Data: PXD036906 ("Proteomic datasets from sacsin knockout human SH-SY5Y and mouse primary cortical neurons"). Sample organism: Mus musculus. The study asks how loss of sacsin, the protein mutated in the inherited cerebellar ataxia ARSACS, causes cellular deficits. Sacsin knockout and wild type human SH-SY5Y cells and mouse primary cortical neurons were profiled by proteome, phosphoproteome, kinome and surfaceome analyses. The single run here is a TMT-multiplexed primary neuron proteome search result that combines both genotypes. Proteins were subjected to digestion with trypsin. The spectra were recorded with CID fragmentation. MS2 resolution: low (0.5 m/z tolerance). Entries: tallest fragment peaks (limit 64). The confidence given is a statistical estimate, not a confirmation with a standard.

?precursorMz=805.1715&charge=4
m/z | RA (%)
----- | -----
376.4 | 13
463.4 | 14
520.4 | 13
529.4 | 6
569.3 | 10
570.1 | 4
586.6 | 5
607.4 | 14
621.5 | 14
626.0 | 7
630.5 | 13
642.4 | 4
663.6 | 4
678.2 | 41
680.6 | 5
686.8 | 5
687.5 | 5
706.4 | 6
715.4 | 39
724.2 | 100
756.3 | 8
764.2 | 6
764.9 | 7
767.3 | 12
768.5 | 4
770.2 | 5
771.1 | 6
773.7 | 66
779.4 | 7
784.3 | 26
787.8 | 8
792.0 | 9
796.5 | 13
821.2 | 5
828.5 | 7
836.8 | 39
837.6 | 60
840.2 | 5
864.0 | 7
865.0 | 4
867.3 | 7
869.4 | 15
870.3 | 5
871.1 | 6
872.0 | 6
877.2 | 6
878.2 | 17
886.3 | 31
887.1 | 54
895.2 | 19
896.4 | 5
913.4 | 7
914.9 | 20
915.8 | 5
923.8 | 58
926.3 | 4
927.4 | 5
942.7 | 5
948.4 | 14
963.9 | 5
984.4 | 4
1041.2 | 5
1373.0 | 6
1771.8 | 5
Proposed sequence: [TMT6plex]-LGELNIGMDSLGNEVPVLNQQC[Carbamidomethyl]SGSK[TMT6plex]
Chance of being right: 99%
PTMs: a TMT 6/10/11-plex tag on the N-terminus, carbamidomethylation on C22 and a TMT 6/10/11-plex tag on K26
Calculated monoisotopic mass: 3216.6524 Da
Error: +1.4 ppm
Matched intensity: 54%
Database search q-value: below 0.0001
Species: Mus musculus
Observed mass: 3216.657 Da
Order taken from the database: L1-E3, N5-I6, G7-S10, N13-E14, P16-V17, N19-Q21
Marked peaks:
y1	376.4
y2	463.4
y3	520.4
b3	529.4
y8 2+	569.3
y4	607.4
y9 2+	626.0
b10 2+	630.5
b4	642.4
b12 2+	715.4
y11 2+	724.2
y5	767.3
y5 isotope	768.5
y12 2+	773.7
b14 2+	836.8
b6	869.4
b6 isotope	870.3
b15 2+ or y14-H2O 2+	886.3
y14 2+	895.2
y15-H2O 2+ or y15-NH3 2+	914.9
y15 2+	923.8
b18 2+	1041.2